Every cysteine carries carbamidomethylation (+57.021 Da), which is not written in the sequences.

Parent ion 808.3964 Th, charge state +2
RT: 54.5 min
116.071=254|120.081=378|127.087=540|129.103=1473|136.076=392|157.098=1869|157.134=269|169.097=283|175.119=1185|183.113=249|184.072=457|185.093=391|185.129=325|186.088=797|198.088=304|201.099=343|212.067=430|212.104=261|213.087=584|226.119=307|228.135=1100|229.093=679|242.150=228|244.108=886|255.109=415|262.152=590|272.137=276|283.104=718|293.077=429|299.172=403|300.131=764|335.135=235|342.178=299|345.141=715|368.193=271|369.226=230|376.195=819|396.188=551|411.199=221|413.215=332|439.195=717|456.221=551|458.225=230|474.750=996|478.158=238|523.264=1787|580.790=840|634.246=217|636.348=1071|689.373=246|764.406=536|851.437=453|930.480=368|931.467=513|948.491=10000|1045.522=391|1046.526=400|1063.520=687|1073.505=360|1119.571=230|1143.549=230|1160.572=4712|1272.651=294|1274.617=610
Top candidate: [+43.0058]-LANNPDPSQLFNSR
Chance of being right: 0.85
Not ruled out: none in contention
Modified residues: carbamylation on the N-terminus
Chemical formula: C68H106N22O24
Precursor mass error: +2.0 ppm
Intensity explained: 75%
Source protein: Plastocyanin-like domain-containing protein (NITINOP_0728, A0A0S4KMV8)
Protein's organism: Candidatus Nitrospira
Residues whose order the peaks leave open: none
Peak assignments:
- 175.119: y1
- 262.152: y2
- 376.195: y3
- 523.264: y4
- 636.348: y5
- 764.406: y6
- 851.437: y7
- 948.491: y8
- 474.750: y8^2
- 1063.520: y9
- 1160.572: y10
- 580.790: y10^2
- 1274.617: y11
- 157.098: b1
- 228.135: b2
- 342.178: b3
- 456.221: b4
- 930.480: y8-18
- 931.467: y8-17
- 1143.549: y10-17
- 439.195: b4-17
- 129.103: a1
- 185.093: internal PS
- 186.088: internal AN
- 201.099: internal NN-28
- 212.104: internal NP
- 213.087: internal PD
- 229.093: internal NN
- 242.150: internal QL
- 300.131: internal ANN
- 120.081: immonium F

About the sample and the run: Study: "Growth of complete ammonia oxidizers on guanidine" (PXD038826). Species of origin: Candidatus Nitrospira inopinata. Cells lysed in urea/thiourea, reduced with DTT, alkylated with iodoacetamide, trypsin digested, desalted on C18 ZipTips; nanoLC-MS on Q Exactive HF, Orbitrap MS 350-1550 m/z at 120,000 resolution. Protease used: trypsin. Instrument: Q Exactive HF, HCD.